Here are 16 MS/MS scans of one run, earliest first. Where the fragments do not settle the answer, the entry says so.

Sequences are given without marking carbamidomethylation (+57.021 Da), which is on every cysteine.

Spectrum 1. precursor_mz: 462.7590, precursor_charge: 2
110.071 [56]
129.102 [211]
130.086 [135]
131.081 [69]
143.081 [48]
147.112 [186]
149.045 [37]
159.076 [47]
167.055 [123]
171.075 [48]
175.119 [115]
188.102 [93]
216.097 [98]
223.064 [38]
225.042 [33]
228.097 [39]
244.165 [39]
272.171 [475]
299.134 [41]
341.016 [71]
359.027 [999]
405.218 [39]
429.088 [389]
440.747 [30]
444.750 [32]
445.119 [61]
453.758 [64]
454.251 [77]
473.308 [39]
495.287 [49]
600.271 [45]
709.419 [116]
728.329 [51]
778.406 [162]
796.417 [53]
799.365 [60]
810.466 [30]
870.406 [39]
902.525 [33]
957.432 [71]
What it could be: no reliable match
Neutral mass: 923.503 Da

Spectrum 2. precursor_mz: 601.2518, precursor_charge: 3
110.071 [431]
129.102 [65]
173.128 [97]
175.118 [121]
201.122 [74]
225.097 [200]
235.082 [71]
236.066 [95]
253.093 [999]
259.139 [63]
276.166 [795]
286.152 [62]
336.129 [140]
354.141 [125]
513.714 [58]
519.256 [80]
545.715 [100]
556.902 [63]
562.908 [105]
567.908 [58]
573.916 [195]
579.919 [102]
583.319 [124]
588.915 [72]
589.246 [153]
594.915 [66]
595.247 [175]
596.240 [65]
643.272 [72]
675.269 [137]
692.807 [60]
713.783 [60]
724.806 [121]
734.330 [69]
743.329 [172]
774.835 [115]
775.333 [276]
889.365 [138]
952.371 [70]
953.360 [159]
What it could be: unidentified
Neutral mass: 1800.734 Da

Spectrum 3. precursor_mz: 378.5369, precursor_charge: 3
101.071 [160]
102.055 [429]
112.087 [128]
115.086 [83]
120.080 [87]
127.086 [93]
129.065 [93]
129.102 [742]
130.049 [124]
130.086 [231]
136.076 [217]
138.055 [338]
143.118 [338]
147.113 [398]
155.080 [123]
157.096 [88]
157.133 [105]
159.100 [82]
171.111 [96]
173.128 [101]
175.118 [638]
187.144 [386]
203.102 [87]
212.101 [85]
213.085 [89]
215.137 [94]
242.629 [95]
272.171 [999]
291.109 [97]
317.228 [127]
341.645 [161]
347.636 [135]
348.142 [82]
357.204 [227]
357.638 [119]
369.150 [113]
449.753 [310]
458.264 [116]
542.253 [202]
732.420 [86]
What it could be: unassigned
Neutral mass: 1132.589 Da

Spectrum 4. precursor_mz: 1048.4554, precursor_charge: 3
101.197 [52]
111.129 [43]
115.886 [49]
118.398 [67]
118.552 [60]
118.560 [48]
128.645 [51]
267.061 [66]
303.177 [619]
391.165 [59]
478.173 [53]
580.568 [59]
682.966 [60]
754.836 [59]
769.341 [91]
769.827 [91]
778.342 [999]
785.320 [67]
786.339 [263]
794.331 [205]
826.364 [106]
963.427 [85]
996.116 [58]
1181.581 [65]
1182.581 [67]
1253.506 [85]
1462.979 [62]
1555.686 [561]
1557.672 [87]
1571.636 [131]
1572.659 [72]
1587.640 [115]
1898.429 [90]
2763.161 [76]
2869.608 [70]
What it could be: unknown
Neutral mass: 3142.344 Da

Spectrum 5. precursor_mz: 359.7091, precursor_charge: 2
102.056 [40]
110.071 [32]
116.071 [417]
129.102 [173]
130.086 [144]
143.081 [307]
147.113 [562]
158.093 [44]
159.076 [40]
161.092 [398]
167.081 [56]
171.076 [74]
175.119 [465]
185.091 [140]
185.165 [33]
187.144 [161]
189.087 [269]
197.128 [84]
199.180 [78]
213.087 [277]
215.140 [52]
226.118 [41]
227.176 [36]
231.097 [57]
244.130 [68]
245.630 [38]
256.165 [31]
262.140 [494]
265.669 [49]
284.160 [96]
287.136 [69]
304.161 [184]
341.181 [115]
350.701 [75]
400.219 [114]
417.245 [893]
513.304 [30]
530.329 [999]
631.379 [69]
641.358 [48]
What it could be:
1. TSIVNGK [tentative]
Neutral mass: 717.404 Da
Assignments: y1-H2O = 129.102, y1-NH3 = 130.086, y1 = 147.113, a2 = 161.092, b2-H2O = 171.076, b2 = 189.087, y5^2+ = 265.669, b3-H2O = 284.160, precursor-H2O^2+ = 350.701, y4-NH3 = 400.219, y4 = 417.245, y5-NH3 = 513.304, y5 = 530.329

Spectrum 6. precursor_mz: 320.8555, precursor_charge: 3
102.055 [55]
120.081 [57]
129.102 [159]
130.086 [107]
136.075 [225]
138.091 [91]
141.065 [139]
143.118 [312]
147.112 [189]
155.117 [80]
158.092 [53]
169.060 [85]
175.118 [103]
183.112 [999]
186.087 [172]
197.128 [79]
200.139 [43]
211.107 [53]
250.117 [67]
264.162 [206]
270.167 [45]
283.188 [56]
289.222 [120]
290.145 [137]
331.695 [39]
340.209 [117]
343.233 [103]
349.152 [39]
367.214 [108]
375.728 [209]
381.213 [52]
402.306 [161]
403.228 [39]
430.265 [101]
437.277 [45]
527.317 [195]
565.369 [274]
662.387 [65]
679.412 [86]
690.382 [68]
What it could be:
1. VPGVVSQFK [speculative]
2. KRIESEAK [speculative]
Different peptides fit this precursor.
Neutral mass: 959.545 Da
Assignments (top candidate): F immonium = 120.081, y1-H2O = 129.102, y1-NH3 = 130.086, y1 = 147.112, b2 = 197.128, y6-NH3 = 690.382

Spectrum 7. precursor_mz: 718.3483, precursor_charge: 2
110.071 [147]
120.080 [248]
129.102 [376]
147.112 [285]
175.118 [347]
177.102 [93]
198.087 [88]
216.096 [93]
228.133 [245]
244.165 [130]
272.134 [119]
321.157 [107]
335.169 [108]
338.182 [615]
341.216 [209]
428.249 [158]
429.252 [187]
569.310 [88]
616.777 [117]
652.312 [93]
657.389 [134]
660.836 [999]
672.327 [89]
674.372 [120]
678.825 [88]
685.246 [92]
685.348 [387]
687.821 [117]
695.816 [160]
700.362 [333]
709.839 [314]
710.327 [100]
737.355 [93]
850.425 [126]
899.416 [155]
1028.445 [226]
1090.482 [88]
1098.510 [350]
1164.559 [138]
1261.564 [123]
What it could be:
1. DRGQELAQAEYR [fair]
Neutral mass: 1434.682 Da
Assignments: y1 = 175.118, b2 = 272.134, y2-NH3 = 321.157, y2 = 338.182, y11-NH3^2+ = 652.312, y11^2+ = 660.836, precursor-NH3^2+ = 709.839, y6 = 737.355, y7 = 850.425, b10 = 1098.510, y10 = 1164.559, b11 = 1261.564

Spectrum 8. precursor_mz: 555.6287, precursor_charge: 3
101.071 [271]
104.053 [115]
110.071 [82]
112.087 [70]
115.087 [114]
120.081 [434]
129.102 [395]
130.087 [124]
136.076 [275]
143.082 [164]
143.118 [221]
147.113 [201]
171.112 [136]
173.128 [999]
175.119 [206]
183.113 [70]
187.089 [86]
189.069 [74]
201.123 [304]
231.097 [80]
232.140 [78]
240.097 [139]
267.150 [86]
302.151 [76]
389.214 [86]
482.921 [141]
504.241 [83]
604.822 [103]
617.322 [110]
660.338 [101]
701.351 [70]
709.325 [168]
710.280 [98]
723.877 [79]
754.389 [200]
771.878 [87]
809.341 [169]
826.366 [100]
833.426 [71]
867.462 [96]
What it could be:
1. SLQQVNQIHLDNQK [firm]
Matched intensity: 50%; Cleavages seen: 8 of 13; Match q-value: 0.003; Neutral mass: 1663.864 Da
Assignments: Q immonium = 101.071, H immonium = 110.071, y1-H2O = 129.102, y1-NH3 = 130.087, y1 = 147.113, a2 = 173.128, b2-H2O = 183.113, b2 = 201.123, y3 = 389.214, y4 = 504.241, y10^2+ = 604.822, y5 = 617.322, y11-NH3^2+ = 660.338, y12-H2O^2+ = 723.877, y6 = 754.389, y7 = 867.462

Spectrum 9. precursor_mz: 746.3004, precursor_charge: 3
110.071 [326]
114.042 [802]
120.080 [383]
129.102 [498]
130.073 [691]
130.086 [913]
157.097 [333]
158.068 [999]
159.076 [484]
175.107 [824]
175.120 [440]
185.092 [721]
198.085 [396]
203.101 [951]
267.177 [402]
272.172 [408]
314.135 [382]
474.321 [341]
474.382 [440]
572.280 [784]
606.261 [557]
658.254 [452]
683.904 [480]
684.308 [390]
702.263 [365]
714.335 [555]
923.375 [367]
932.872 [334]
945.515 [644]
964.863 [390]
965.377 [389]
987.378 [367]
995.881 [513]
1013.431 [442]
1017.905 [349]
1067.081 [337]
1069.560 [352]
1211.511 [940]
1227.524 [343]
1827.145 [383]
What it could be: unassigned
Neutral mass: 2235.879 Da

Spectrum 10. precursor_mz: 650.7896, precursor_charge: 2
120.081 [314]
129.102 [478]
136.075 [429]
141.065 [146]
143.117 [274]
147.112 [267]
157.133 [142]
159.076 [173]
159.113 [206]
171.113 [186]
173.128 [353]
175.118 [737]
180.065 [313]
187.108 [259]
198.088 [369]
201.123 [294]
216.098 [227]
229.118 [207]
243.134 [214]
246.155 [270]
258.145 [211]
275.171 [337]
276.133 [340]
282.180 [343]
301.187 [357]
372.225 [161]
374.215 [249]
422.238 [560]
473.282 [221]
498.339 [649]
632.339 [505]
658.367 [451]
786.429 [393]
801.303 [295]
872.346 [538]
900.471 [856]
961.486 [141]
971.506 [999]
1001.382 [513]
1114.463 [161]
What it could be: unknown
Neutral mass: 1299.565 Da
A peptide near this m/z would explain some peaks: GTGLANQCPIIR (2+, m/z 650.35): b2 = 159.076, y1 = 175.118, b3 = 216.098, y4 = 498.339, y5 = 658.367, y6 = 786.429, y7 = 900.471, y8 = 971.506

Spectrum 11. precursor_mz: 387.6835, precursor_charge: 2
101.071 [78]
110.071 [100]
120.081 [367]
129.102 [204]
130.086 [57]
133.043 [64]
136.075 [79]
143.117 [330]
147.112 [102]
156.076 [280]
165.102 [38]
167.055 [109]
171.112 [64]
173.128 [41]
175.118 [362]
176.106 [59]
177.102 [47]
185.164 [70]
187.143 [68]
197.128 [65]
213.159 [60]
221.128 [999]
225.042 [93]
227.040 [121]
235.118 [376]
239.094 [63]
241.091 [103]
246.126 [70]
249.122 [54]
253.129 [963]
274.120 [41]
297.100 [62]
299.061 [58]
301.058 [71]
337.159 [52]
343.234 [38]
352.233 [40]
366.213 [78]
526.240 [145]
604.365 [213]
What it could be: no confident match
Neutral mass: 773.352 Da

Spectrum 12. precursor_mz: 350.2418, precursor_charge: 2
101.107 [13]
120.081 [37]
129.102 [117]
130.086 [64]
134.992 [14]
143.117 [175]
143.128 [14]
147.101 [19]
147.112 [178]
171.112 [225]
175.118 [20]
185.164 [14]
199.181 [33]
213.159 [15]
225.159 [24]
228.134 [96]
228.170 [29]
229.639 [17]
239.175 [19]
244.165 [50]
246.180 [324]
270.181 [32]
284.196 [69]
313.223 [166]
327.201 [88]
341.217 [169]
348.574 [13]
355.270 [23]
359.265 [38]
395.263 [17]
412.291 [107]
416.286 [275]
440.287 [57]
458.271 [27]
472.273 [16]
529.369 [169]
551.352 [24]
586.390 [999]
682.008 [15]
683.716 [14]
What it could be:
1. IGIGIVK [good]
Matched intensity: 83%; Cleavages seen: 6 of 6; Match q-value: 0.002; Neutral mass: 698.469 Da
Assignments: K immonium = 101.107, y1-H2O = 129.102, y1-NH3 = 130.086, a2 = 143.117, y1 = 147.112, b2 = 171.112, internal-IV-CO = 185.164, internal-IV = 213.159, internal-GIG = 228.134, y2-H2O = 228.170, y2 = 246.180, internal-GIV = 270.181, b3 = 284.196, a4 = 313.223, b4 = 341.217, y3 = 359.265, y4 = 416.286, y5 = 529.369, y6 = 586.390

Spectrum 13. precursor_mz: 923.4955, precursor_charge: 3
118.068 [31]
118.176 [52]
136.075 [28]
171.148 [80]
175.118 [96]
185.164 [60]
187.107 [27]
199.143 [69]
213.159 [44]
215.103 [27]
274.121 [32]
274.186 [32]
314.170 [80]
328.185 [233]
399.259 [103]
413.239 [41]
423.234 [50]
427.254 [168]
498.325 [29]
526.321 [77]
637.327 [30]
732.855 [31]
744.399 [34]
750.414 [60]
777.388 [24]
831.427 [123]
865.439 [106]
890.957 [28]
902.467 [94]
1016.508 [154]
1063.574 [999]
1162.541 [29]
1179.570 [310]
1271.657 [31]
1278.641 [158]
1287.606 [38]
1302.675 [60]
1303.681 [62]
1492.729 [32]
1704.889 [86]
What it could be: no confident match
Neutral mass: 2767.465 Da

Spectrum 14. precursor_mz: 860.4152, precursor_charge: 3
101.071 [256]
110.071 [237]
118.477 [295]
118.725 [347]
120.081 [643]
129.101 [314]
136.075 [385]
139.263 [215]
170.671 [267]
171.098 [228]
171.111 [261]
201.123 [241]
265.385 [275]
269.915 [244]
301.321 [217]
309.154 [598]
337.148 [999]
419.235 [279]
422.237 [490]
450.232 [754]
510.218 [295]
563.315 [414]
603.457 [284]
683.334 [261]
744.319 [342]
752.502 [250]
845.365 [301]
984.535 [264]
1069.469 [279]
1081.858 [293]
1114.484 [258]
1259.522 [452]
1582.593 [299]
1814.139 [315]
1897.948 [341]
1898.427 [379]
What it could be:
1. [-17.0265]-QPGAILTEETLLAGEEVTSFSEM[+15.9949]K [good]
Matched intensity: 43%; Cleavages seen: 6 of 23; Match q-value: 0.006; Neutral mass: 2578.224 Da
Assignments: Q immonium = 101.071, F immonium = 120.081, y1-H2O = 129.101, a4 = 309.154, b4 = 337.148, a5 = 422.237, b5 = 450.232, y4 = 510.218, b6 = 563.315, y6 = 744.319, y7 = 845.365

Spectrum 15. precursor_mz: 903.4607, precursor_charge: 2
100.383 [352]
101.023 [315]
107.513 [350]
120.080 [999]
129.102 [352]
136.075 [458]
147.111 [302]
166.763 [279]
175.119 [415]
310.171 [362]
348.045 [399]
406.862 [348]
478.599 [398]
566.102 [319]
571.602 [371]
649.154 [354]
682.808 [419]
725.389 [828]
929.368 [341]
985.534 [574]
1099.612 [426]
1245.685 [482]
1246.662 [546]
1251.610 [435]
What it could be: no reliable match
Neutral mass: 1804.907 Da

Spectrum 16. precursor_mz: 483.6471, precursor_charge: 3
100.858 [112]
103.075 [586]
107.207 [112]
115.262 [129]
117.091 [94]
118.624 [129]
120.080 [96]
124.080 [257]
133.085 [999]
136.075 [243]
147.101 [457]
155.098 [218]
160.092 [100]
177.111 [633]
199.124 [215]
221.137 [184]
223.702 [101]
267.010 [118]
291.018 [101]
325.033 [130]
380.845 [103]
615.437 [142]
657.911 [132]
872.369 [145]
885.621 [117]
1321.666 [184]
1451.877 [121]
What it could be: unknown
Neutral mass: 1447.919 Da

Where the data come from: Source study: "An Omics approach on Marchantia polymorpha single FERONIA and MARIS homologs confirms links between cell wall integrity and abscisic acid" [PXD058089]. In terms of species, the sample is from Marchantia polymorpha. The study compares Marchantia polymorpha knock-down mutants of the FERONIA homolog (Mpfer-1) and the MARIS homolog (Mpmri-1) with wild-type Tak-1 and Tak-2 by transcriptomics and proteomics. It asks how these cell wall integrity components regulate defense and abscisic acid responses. The sample was digested using trypsin. The measurements used Q Exactive Plus as the mass spectrometer and HCD for fragmentation.